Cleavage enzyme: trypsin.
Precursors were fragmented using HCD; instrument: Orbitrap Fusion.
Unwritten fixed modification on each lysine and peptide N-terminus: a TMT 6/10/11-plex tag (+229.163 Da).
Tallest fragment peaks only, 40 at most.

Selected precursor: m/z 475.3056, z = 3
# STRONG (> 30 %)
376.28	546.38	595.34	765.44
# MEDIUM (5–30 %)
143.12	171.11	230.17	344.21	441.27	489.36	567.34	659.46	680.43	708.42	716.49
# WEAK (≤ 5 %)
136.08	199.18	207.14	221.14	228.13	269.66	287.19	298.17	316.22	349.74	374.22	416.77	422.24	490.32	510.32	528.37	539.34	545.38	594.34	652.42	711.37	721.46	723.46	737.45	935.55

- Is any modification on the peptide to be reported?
  Negative.

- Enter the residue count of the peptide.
  11 residues in total.

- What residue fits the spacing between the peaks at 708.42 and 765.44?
  The gap amounts to 57.02; the matching residue is glycine (G) at residue mass 57.02.

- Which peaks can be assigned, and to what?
  y1+ +K	376.28
y2+ +L	489.36
y3+ +G	546.38
y4+ +I	659.46
y5+ +G	716.49
b1+ +G	287.19
b2+ +G	344.21
b3+ +P	441.27
b5+ +PG	595.34
b6+ +L	708.42
b7+ +G	765.44
b9+ +IG	935.55
y3-H2O+	528.37
a2+	316.22
a5+	567.34
a6+	680.43
a7+	737.45
int. GL-CO	143.12
int. GL	171.11
int. GLG	228.13
int. PPGLG	422.24
tag ion	230.17

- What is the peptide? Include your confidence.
  GGPPGLGIGLK
Confidence in the match: 0.99

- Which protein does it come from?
  Prohibitin (Phb2, A8DYI6), residues 16 to 26.

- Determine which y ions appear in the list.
  y1, y2, y3, y4 and y5.